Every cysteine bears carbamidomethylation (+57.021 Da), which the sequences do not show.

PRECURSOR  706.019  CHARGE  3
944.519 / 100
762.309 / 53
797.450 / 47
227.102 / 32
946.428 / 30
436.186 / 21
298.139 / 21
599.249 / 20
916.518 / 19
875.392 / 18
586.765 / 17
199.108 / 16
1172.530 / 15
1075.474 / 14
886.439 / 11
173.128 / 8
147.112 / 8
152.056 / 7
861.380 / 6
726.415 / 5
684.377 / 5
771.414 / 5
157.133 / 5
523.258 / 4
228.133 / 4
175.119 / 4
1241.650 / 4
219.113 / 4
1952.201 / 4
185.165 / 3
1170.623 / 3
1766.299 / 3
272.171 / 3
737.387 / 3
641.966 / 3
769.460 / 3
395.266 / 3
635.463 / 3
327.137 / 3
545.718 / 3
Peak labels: y1 147.112; y3 436.186; y4 599.249; y5 762.309; y6 875.392; y7 946.428; y8 1075.474; y9 1172.530; y9++ 586.765; b6 726.415; b7 797.450; b8 944.519; b10 1170.623; b11 1241.650; a2 185.165; a7 769.460; a8 916.518; internal PE-CO 199.108; internal AF 219.113; internal PE 227.102; internal PEA 298.139
Leading candidate: LVDRLEAFPEAIYYCEK
Confidence in the match: secure, 99%
Mods: only the fixed ones
Formula: C97H146N22O29S
Explained intensity: 84%
Backbone bonds with an ion: 10 of 16
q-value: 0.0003
Protein: 4Fe-4S ferredoxin-type domain-containing protein (cid-1, Q09409)
Neutral mass: 2115.035 Da
Residues the ladder does not order: L1-E6, C15-E16

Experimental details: Species of origin: Caenorhabditis elegans. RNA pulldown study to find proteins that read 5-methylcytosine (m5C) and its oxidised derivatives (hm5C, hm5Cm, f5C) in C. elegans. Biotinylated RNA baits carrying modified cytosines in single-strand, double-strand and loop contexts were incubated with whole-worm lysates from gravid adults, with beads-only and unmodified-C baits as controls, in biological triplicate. Conditions of this sample: material: whole worm lysate, RNA bait pulldown; time: gravid adult; medium: NGM plates with E. coli HB101. The protease used was trypsin. Which instrument? Q Exactive. Fragment peaks have been charge-reduced to 1+ wherever their charge could be determined.